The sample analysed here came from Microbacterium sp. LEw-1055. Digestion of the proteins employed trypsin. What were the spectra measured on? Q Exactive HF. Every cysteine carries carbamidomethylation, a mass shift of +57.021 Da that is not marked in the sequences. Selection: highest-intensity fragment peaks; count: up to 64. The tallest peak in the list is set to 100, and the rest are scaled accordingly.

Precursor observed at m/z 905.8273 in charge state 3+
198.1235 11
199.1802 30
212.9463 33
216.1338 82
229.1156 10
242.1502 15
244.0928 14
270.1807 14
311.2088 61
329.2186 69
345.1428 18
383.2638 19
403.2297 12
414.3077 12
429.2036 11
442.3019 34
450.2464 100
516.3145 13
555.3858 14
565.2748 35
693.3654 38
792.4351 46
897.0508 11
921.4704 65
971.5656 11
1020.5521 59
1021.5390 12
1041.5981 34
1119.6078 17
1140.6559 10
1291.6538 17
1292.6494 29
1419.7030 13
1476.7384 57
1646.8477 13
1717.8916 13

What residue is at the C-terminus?
The residue is arginine (R).

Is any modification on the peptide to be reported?
No reportable modification.

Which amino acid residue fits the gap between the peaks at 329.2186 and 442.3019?
Peak-to-peak difference 113.0833; matches leucine or isoleucine (L/I), residue mass 113.0841.

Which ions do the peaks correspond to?
450.2464 is y4; 565.2748 is y5 +D; 693.3654 is y6 +K; 792.4351 is y7 +V; 921.4704 is y8 +E; 1020.5521 is y9 +V; 1119.6078 is y10 +V; 1291.6538 is y12 +GD; 1419.7030 is y14 +GA; 1476.7384 is y15 +G; 1646.8477 is y17 +GL; 1717.8916 is y18 +A; 216.1338 is b2 +SK; 329.2186 is b3 +L; 442.3019 is b4 +I; 555.3858 is b5 +L; 198.1235 is b2-18; 311.2088 is b3-18; 414.3077 is a4; 229.1156 is internal-EV; 242.1502 is internal-AGL; 244.0928 is internal-NE; 345.1428 is internal-TNE

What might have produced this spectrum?
SKLILTNEVAGLGGAGDVVEVKDGFAR (prob. 0.99)

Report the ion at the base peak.
m/z: 450.2464 | Ion: y4 | Description: the last 4 residues (GFAR), charge 1+

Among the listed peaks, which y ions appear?
y4, y5, y6, y7, y8, y9, y10, y12, y14, y15, y17 and y18.

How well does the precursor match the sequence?
The m/z should be 905.8274 in theory, so the error is -0.1 ppm.

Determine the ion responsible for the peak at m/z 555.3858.
The m/z 555.3858 peak is b5, meaning the first 5 residues (SKLIL), charge 1+.